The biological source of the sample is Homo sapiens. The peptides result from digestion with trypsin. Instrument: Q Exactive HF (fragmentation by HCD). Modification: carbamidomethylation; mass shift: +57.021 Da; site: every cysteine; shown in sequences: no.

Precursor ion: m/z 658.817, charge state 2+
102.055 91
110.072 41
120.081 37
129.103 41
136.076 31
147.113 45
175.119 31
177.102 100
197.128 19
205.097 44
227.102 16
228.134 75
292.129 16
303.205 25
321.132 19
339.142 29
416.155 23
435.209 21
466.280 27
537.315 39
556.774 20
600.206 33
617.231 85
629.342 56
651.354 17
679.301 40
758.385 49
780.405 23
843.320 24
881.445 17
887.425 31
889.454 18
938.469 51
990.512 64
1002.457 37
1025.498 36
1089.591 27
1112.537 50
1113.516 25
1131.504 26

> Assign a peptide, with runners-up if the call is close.
GFSSGTENPHGVK, 99%

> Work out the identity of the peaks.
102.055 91 imm E
110.072 41 imm H
120.081 37 imm F
129.103 41 y_1-18
136.076 31 n/a
147.113 45 y_1
175.119 31 n/a
177.102 100 a_2
197.128 19 n/a
205.097 44 b_2
227.102 16 n/a
228.134 75 n/a
292.129 16 b_3
303.205 25 y_3
321.132 19 n/a
339.142 29 n/a
416.155 23 n/a
435.209 21 n/a
466.280 27 n/a
537.315 39 y_5
556.774 20 y_11^2+
600.206 33 n/a
617.231 85 n/a
629.342 56 n/a
651.354 17 y_6
679.301 40 n/a
758.385 49 n/a
780.405 23 y_7
843.320 24 n/a
881.445 17 y_8
887.425 31 n/a
889.454 18 n/a
938.469 51 y_9
990.512 64 n/a
1002.457 37 n/a
1025.498 36 y_10
1089.591 27 n/a
1112.537 50 y_11
1113.516 25 n/a
1131.504 26 n/a

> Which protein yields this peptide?
Prolyl 3-hydroxylase 1 (P3H1, Q32P28), residues 650 to 662.

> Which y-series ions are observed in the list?
y1, y3, y5, y6, y7, y8, y9, y10 and y11.

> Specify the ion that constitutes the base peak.
The peak at m/z 177.102 is a_2: the first 2 residues (GF), charge 1+, minus CO.

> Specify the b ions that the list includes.
b2 and b3.